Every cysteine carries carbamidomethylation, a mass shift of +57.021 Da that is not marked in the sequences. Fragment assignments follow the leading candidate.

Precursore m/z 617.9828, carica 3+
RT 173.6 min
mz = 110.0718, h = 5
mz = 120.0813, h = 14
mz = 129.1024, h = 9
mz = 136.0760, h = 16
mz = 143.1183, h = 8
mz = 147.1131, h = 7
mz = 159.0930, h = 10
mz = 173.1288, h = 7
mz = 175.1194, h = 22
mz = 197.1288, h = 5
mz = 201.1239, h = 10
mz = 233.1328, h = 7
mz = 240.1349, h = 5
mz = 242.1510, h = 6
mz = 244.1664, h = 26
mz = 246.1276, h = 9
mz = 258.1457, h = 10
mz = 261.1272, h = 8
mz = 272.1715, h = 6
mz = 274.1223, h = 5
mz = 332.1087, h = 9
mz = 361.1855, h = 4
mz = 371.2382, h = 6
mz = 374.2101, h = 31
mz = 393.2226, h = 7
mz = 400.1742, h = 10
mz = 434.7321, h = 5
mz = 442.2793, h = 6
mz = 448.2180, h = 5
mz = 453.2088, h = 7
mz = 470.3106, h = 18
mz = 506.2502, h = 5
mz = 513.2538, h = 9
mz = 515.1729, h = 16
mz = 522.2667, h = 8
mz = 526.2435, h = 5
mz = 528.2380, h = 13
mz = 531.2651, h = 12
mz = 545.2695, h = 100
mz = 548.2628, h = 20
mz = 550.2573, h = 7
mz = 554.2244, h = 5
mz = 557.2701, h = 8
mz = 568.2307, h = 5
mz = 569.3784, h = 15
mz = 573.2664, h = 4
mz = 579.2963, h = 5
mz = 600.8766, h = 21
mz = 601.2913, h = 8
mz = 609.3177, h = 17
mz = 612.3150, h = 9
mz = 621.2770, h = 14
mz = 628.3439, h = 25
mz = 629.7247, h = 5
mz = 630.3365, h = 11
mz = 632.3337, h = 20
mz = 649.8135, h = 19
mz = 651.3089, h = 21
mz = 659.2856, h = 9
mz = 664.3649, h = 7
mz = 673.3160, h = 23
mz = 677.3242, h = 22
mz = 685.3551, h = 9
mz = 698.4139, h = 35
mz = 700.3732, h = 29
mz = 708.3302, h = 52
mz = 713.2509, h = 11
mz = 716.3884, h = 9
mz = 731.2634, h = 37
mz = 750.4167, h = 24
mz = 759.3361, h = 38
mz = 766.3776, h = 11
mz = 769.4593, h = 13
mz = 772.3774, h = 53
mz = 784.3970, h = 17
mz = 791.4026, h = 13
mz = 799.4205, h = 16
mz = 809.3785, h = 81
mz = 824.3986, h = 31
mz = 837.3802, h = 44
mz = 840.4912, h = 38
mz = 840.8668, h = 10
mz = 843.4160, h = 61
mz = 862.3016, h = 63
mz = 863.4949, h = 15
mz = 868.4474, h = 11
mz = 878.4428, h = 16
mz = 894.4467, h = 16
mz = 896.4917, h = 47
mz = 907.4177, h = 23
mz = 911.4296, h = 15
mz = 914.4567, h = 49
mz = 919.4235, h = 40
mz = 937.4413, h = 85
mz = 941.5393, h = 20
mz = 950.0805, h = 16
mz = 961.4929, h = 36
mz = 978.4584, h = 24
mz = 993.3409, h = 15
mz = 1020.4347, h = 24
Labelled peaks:
- Y immonium, 136.0760
- y1, 175.1194
- int LGS-H2O, 240.1349
- a2, 246.1276
- int LGS, 258.1457
- b2, 274.1223
- y4, 448.2180
- b5-H2O, 513.2538
- y5-NH3, 528.2380
- b5, 531.2651
- y5, 545.2695
- parent-NH3 3+, 612.3150
- b6, 630.3365
- y6, 708.3302
- b8-H2O, 784.3970
- y7, 809.3785
- y8-H2O, 919.4235
- y8, 937.4413
Best match: CLGSLVATLQTYPGSER (prob. 99%)
Calculated monoisotopic mass: 1850.9196 Da
Intensity explained: 26%
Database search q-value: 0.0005
Neutral mass: 1850.927 Da

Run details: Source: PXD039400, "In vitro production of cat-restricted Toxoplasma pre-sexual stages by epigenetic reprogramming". Species listed for the study: Homo sapiens and Toxoplasma gondii RH. Recorded for this sample: strain: RH AP2XII-1 mAID / AP2XI-2 mAID; material: infected human foreskin fibroblast cells; genotype: AP2XII-1 and AP2XI-2 conditional double knockdown (auxin-inducible degron); treatment: indole-3-acetic acid (AP2 depletion); time: 48 h; medium: DMEM with 10% fetal bovine serum. The proteins had been digested by trypsin. Measured on Q Exactive HF.